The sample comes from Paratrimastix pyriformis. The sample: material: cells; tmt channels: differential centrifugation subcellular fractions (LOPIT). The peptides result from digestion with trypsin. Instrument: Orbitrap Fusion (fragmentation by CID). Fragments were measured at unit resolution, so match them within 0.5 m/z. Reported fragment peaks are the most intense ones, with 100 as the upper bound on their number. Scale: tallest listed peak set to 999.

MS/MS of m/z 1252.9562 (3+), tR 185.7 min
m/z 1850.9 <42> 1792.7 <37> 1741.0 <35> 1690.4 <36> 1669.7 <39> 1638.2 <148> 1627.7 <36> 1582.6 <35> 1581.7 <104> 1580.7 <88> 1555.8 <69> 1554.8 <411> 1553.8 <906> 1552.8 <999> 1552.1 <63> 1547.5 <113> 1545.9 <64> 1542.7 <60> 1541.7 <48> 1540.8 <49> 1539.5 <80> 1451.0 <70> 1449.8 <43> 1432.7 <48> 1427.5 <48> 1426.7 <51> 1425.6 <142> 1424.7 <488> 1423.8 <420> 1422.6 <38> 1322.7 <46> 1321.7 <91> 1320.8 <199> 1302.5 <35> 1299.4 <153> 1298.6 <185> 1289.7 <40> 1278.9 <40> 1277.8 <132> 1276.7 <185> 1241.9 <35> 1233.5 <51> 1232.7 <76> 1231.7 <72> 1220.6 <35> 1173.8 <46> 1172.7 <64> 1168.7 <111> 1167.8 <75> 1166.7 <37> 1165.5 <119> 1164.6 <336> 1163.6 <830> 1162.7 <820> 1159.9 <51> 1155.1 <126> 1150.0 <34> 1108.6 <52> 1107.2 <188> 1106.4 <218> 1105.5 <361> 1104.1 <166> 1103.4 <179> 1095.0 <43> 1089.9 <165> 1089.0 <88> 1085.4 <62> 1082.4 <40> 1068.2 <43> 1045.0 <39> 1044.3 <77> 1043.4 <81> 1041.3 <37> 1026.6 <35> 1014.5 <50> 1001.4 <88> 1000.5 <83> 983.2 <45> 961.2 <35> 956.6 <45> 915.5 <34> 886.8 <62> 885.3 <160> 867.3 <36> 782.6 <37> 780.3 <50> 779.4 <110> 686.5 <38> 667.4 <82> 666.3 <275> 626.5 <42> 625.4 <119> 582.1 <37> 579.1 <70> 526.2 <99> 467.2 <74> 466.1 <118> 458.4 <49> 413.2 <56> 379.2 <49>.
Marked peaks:
y3 379.2
y4 466.1
y6 666.3
y7 779.4
y10 1105.5
y11 1162.7
y12 2+ 625.4
y13 1320.8
y14 1449.8
y15 1580.7
y21 2+ 1103.4
y22 2+ 1167.8
b2 458.4
b7 1000.5
b8 1163.6
b9 1276.7
b10 1423.8
b11 1552.8
b17 2+ 1089.0
b18 2+ 1155.1
b21 2+ 1298.6
y12-H2O 1231.7
y7 isotope 780.3
y10 isotope 1106.4
b8 isotope 1164.6
b9 isotope 1277.8
y13 isotope 1321.7
b11 isotope 1553.8
ID: (tmt)-VEQVSLDYLFEPGEELVMEASGPNDISISGFR (99%)
Modifications: a TMT 6/10/11-plex tag on the N-terminus
Elemental formula: C164[13C]4H259N38[15N]O56S
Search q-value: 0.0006
Neutral mass: 3755.847 Da
Order taken from the database: V1-E2, Q3-D7, P12-V17, P23-D25, S27-I28, G30-R32